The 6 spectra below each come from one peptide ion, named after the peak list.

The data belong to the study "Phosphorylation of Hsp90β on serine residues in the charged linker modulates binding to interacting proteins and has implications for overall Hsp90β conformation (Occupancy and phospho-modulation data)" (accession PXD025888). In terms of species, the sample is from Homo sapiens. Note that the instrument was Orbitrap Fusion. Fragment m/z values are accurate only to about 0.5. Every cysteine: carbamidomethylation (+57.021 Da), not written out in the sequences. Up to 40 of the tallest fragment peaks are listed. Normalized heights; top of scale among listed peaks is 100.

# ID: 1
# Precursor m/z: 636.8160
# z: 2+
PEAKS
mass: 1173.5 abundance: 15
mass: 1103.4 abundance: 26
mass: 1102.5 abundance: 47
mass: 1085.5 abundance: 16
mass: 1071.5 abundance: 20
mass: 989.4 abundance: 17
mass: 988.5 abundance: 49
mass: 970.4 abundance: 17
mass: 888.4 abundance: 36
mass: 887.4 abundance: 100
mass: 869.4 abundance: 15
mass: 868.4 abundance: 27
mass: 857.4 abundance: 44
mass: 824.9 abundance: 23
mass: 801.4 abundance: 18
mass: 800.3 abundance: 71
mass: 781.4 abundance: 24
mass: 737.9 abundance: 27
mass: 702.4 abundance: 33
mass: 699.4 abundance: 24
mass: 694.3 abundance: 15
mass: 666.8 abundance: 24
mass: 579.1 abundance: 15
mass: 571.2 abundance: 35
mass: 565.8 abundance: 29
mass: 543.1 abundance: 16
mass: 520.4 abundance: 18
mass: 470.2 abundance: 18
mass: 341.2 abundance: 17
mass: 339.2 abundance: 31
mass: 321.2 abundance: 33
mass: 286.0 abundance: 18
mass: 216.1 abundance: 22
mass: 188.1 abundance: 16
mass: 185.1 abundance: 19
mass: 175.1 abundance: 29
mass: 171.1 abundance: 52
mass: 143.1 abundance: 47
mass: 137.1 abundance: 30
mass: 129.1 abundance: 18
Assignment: VANTSTQTMGPR(+10.01)
Confidence in the match: 0.99
Molecular formula: C44[13C]6H87N13[15N]4O19S
Intensity explained: 64%
Backbone bonds with an ion: 10 of 11
Species: Homo sapiens
Ion assignments: 143.1 a(2) | 171.1 b(2) | 185.1 y(1) | 321.2 y(3)-H2O | 339.2 y(3) | 341.2 y(6)-H2O^2 | 470.2 y(4) | 571.2 y(5) | 699.4 y(6) | 702.4 b(7) | 800.3 y(7) | 801.4 y(7) M+1 | 887.4 y(8) | 888.4 y(8) M+1 | 970.4 y(9)-H2O | 988.5 y(9) | 989.4 y(9) M+1 | 1071.5 b(11)-NH3 | 1085.5 y(10)-NH3 | 1102.5 y(10) | 1103.4 y(10) M+1 | 1173.5 y(11)

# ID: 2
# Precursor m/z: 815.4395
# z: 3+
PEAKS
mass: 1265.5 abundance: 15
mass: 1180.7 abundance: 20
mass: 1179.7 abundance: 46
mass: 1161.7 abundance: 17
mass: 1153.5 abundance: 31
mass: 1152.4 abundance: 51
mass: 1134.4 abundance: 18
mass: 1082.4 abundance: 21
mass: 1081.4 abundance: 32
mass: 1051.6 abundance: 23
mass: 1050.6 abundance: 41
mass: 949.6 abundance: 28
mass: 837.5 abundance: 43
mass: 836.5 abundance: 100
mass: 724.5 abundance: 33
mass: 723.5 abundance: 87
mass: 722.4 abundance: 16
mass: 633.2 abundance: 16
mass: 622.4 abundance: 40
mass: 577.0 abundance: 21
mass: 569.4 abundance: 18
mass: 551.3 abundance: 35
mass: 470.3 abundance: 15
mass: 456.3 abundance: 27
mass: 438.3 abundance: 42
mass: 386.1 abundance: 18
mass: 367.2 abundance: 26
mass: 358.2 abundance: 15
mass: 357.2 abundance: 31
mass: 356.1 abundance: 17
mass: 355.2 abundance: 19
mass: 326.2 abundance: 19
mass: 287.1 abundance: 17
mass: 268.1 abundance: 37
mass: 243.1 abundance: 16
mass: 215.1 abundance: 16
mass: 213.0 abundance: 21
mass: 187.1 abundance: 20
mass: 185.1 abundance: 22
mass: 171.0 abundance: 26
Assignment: AVSGASAGDYSDAIETLLTAIAVIK(+8.01)
Confidence in the match: 0.99
Molecular formula: C101[13C]6H178N24[15N]2O38
Intensity explained: 76%
Backbone bonds with an ion: 14 of 24
Species: Homo sapiens
Ion assignments: 171.0 b(2) | 268.1 y(2) | 287.1 a(4) | 367.2 y(3) | 386.1 b(5) | 438.3 y(4) | 551.3 y(5) | 577.0 b(13)^2 | 622.4 y(6) | 633.2 b(14)^2 | 723.5 y(7) | 724.5 y(7) M+1 | 836.5 y(8) | 837.5 y(8) M+1 | 949.6 y(9) | 1050.6 y(10) | 1051.6 y(10) M+1 | 1081.4 b(12) | 1082.4 b(12) M+1 | 1134.4 b(13)-H2O | 1152.4 b(13) | 1153.5 b(13) M+1 | 1161.7 y(11)-H2O | 1179.7 y(11) | 1180.7 y(11) M+1 | 1265.5 b(14)

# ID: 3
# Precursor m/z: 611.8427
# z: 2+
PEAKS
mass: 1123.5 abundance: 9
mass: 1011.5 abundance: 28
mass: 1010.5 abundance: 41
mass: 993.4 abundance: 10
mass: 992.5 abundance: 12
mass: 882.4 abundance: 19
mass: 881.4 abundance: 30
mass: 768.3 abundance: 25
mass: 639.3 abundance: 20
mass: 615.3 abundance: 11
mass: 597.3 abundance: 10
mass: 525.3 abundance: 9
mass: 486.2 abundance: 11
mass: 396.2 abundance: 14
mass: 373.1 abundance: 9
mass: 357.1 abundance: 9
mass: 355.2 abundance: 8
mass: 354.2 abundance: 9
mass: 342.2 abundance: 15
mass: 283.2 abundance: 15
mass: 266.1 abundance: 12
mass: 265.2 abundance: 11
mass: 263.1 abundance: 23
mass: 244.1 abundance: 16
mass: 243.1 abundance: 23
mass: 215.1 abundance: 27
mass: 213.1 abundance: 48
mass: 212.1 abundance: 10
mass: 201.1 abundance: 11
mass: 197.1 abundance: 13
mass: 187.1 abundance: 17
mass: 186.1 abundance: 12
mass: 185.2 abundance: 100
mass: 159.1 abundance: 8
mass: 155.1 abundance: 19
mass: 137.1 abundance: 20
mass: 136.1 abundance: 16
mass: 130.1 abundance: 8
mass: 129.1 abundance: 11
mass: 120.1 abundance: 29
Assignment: VLELENELQK(+8.01)
Confidence in the match: 0.99
Molecular formula: C47[13C]6H91N11[15N]2O19
Intensity explained: 60%
Backbone bonds with an ion: 9 of 9
Species: Homo sapiens
Ion assignments: 137.1 y(1)-H2O | 155.1 y(1) | 185.2 a(2) | 213.1 b(2) | 265.2 y(2)-H2O | 266.1 y(2)-NH3 | 283.2 y(2) | 342.2 b(3) | 396.2 y(3) | 525.3 y(4) | 639.3 y(5) | 768.3 y(6) | 881.4 y(7) | 882.4 y(7) M+1 | 992.5 y(8)-H2O | 1010.5 y(8) | 1011.5 y(8) M+1 | 1123.5 y(9)

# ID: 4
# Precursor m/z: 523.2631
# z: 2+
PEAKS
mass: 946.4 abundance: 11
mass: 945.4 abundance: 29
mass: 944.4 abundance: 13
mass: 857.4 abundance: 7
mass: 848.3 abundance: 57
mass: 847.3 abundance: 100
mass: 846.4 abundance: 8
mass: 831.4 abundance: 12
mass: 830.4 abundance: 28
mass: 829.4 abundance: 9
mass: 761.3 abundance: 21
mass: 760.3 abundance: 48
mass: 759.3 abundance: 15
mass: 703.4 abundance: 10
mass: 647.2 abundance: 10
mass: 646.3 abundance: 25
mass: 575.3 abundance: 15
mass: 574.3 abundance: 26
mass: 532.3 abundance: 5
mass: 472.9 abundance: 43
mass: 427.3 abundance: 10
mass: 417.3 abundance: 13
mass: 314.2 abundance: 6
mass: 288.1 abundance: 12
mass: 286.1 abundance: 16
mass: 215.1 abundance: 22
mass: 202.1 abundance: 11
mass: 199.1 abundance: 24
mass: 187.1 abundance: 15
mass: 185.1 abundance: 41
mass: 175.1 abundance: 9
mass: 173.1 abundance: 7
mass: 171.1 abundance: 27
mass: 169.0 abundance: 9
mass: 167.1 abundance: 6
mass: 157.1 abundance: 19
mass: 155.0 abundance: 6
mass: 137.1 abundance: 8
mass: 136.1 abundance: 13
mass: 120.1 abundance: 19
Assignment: TPSGEFLER(+10.01)
Confidence in the match: 0.99
Molecular formula: C39[13C]6H70N8[15N]4O16
Intensity explained: 67%
Backbone bonds with an ion: 8 of 8
Species: Homo sapiens
Ion assignments: 120.1 imm(F) | 167.1 y(1)-H2O | 171.1 a(2) | 185.1 y(1) | 199.1 b(2) | 286.1 b(3) | 288.1 y(4)^2 | 314.2 y(2) | 427.3 y(3) | 472.9 y(8)^2 | 574.3 y(4) | 703.4 y(5) | 760.3 y(6) | 761.3 y(6) M+1 | 829.4 y(7)-H2O | 830.4 y(7)-NH3 | 831.4 y(7)-NH3 M+1 | 847.3 y(7) | 848.3 y(7) M+1 | 944.4 y(8)

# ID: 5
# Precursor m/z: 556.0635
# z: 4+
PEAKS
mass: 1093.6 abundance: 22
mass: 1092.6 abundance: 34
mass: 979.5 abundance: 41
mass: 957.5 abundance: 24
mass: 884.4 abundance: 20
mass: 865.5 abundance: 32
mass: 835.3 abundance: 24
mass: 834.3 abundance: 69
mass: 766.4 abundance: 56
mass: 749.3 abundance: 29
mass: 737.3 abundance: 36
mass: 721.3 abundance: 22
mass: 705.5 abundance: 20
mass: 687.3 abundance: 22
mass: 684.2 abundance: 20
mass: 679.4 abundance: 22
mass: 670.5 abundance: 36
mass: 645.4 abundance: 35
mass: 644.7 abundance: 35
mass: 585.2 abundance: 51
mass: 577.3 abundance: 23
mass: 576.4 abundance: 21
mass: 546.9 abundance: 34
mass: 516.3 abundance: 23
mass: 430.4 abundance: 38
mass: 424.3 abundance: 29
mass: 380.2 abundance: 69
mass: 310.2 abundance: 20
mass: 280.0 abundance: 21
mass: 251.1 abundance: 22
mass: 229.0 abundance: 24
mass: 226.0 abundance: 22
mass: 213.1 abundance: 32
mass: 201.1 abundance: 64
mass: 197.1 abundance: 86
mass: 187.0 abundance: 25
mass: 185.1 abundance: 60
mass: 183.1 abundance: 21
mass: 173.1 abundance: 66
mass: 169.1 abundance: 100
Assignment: LK(+8.01)PDEGGEVPVLNVSYK(+8.01)PQK(+8.01)
Confidence in the match: 0.99
Molecular formula: C81[13C]18H161N19[15N]6O31
Intensity explained: 38%
Backbone bonds with an ion: 9 of 19
Species: Homo sapiens
Ion assignments: 380.2 y(3) | 430.4 y(11)^3 | 516.3 y(4) | 546.9 y(9)^2 | 645.4 y(11)^2 | 679.4 y(5) | 687.3 b(7)-H2O | 749.3 y(6)-NH3 | 766.4 y(6) | 834.3 b(8) | 835.3 b(8) M+1 | 865.5 y(7) | 979.5 y(8) | 1092.6 y(9) | 1093.6 y(9) M+1

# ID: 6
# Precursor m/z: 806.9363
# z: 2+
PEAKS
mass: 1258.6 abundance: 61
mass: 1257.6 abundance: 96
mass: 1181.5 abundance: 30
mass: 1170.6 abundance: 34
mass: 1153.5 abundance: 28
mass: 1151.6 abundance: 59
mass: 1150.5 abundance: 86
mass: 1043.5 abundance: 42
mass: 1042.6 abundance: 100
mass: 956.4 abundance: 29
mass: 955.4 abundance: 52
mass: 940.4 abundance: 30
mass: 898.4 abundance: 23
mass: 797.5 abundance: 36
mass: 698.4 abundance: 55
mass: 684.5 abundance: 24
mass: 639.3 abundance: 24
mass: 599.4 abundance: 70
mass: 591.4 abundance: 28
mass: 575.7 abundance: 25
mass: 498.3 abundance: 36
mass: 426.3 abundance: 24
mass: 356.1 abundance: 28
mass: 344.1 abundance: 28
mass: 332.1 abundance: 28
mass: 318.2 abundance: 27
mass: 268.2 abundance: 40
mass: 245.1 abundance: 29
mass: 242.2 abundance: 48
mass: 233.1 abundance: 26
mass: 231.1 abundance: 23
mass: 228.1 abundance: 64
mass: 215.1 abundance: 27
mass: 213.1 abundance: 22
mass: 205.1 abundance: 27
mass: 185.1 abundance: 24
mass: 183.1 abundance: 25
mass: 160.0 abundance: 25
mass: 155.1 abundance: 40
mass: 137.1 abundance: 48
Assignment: GGLQSQSGTVVTTEIK(+8.01)
Confidence in the match: 0.99
Molecular formula: C61[13C]6H117N17[15N]2O26
Intensity explained: 59%
Backbone bonds with an ion: 11 of 15
Species: Homo sapiens
Ion assignments: 137.1 y(1)-H2O | 155.1 y(1) | 228.1 b(3) | 268.2 y(2) | 356.1 b(4) | 426.3 b(5)-NH3 | 498.3 y(4) | 599.4 y(5) | 684.5 y(13)-H2O^2 | 698.4 y(6) | 797.5 y(7) | 898.4 y(8) or b(10)-NH3 | 955.4 y(9) | 956.4 y(9) M+1 | 1042.6 y(10) | 1043.5 y(10) M+1 | 1153.5 y(11)-NH3 | 1170.6 y(11) | 1257.6 y(12) | 1258.6 y(12) M+1